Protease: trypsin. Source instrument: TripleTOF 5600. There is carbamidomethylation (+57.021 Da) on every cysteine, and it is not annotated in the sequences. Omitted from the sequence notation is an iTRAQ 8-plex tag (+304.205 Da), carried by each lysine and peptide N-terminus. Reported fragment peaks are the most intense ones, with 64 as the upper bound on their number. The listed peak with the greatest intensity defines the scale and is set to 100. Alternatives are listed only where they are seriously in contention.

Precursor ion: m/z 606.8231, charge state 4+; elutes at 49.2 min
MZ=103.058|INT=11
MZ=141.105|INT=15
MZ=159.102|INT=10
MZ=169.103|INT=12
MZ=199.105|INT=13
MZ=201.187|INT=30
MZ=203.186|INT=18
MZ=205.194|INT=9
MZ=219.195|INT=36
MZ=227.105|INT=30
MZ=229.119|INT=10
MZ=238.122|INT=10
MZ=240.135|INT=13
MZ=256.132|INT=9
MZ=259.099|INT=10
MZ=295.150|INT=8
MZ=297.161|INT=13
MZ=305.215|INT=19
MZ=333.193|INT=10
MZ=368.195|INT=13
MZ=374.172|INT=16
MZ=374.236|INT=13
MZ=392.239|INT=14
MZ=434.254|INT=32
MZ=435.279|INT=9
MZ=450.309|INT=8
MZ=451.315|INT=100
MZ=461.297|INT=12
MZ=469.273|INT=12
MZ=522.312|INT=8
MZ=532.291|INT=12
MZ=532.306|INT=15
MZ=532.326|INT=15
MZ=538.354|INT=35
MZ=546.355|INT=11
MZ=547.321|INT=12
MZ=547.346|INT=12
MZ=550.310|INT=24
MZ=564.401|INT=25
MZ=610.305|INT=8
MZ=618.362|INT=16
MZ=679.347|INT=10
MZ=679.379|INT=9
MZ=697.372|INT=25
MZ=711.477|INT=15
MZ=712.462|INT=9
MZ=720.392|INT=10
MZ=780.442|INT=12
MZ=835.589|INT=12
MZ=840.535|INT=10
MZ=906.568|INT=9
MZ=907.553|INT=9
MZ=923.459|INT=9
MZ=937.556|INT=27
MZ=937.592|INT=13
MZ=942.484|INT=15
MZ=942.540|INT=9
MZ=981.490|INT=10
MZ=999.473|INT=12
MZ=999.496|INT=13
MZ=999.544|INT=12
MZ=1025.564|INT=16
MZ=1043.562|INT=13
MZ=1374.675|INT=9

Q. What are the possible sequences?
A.
1. SASFTSGGFVEIPEFLK	almost certain

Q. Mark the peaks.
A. b1 = 392.239, a2 = 435.279, y1 = 451.315, a3 = 522.312, b3-H2O = 532.306, b3 = 550.310, y2 = 564.401, b4-H2O = 679.379, b4 = 697.372, y3 = 711.477, y5 = 937.556, b7 = 942.484, b8-H2O = 981.490, b8 = 999.496, b11 = 1374.675

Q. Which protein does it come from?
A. Uncharacterized protein (Ahy_A02g005616, A0A445E7R6), residues 461 to 477 (not unique: other genes encoding it, 1).

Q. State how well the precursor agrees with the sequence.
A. The theoretical m/z is 606.8372, which gives an error of -23.3 ppm.

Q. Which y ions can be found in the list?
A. y1, y2, y3 and y5.